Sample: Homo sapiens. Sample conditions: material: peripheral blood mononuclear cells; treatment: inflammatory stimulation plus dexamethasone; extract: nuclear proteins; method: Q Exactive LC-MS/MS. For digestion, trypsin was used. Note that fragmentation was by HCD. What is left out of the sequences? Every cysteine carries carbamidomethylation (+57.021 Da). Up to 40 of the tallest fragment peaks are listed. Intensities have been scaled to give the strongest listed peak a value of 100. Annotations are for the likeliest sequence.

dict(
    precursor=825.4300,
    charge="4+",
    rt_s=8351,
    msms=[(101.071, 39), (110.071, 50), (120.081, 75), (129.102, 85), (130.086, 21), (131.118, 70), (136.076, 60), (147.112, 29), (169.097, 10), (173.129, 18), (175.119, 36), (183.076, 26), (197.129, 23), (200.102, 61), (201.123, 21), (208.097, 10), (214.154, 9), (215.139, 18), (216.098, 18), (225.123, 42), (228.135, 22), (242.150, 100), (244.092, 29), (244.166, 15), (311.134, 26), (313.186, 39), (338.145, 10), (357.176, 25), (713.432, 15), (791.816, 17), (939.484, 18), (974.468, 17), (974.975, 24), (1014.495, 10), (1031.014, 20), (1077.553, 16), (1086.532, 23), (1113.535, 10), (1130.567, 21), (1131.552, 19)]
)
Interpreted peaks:
mz,ion
147.11,y1
939.48,y7
974.47,y16^2
1031.01,y17^2
1130.57,y19^2
242.15,b2
313.19,b3
129.10,y1-H2O
130.09,y1-NH3
1086.53,y18-NH3^2
225.12,b2-NH3
214.15,a2
338.15,int(AEH)
357.18,int(LNE)
101.07,immonium Q
110.07,immonium H
136.08,immonium Y
974.98,y16^2 13C
Peptide matches:
* LQAQLNELQAQLSQKEQAAEHYKLQMEK with an M+1 precursor: 0.90
Molecular formula: C142H233N41O47S
Calculated monoisotopic mass: 3296.6823 Da
Matched intensity: 53%
Cleavages seen: 7 of 27
From protein: Nuclear mitotic apparatus protein 1 (NUMA1, Q14980)
Order not shown by the fragments: L1-Q2, Q4-Q9, A10-Q11, S13-H21, Y22-E27